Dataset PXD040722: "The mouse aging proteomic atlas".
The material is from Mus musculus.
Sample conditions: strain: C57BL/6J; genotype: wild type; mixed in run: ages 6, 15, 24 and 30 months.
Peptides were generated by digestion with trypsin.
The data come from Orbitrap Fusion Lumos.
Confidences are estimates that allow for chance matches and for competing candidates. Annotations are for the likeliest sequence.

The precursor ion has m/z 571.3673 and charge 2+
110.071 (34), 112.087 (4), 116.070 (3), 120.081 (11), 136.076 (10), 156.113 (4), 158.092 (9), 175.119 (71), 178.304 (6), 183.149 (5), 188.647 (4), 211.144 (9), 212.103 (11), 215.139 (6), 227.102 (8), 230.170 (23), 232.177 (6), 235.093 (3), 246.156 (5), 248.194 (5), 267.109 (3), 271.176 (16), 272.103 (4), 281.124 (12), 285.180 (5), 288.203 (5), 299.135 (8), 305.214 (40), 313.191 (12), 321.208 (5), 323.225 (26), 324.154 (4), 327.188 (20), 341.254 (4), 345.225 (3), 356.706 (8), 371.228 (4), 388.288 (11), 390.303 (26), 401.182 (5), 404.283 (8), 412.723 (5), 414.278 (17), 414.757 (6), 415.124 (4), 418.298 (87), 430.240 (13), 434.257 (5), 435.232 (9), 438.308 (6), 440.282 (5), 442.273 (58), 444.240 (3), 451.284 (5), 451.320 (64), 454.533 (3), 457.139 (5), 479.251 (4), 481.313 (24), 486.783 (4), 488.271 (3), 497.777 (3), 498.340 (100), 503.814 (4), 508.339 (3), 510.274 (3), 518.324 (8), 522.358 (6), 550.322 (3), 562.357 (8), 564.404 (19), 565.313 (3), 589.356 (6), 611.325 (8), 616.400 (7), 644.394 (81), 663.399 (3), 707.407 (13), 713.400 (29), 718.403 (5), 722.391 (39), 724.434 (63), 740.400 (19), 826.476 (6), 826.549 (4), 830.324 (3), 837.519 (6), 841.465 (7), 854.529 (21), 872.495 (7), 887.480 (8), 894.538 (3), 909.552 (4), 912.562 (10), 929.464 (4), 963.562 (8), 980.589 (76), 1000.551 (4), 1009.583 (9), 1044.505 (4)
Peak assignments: {"112.087": "Imm-R-NH3", "158.092": "y1-NH3", "175.119": "y1", "271.176": "y2-NH3", "288.203": "y2", "305.214": "whole tag", "324.154": "internal PEP", "390.303": "a1", "418.298": "b1", "481.313": "y4-NH3", "498.340": "y4", "550.322": "internal PEPLL", "562.357": "prec-H2O^2", "616.400": "a3", "644.394": "b3", "707.407": "y6-NH3", "724.434": "y6", "854.529": "b5"}
Match: [TMTpro]-LPEPLLR (50%); something else (50%)